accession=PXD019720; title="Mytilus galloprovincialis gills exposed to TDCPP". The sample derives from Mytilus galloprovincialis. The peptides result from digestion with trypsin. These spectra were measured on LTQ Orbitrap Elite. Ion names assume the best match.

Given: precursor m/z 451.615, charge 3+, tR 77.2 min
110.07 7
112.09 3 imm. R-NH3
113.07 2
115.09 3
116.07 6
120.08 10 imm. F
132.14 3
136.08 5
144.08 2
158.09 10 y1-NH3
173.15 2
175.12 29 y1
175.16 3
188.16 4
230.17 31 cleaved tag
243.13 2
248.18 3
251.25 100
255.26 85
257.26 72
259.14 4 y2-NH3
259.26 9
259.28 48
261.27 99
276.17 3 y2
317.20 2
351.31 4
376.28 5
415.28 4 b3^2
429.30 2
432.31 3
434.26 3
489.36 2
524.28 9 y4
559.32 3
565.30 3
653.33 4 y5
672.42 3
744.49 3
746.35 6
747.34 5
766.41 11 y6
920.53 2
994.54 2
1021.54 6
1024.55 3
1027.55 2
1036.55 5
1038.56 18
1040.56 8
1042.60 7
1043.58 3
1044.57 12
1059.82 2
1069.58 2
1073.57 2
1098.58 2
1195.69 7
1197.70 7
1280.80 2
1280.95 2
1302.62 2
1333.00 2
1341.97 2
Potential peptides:
1. [TMT6plex]-K[TMT6plex]LEFTTR (prob. 90%)
PTMs: a TMT 6/10/11-plex tag on the N-terminus and a TMT 6/10/11-plex tag on K1
Calculated mass: 1351.8229 Da
Bonds covered: 5 of 6